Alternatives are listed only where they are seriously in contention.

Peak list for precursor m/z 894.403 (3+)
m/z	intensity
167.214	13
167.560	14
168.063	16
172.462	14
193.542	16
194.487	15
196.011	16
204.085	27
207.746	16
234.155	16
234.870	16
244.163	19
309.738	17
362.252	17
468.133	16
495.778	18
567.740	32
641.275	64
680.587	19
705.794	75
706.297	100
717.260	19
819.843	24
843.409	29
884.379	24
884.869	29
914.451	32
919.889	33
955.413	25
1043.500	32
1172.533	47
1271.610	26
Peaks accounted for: none
Sequence: no reliable match
Observed mass: 2680.187 Da

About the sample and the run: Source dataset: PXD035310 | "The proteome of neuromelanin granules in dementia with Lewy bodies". Sample: Homo sapiens. Proteolysis: trypsin. Instrument: Orbitrap Fusion Lumos (fragmentation by HCD).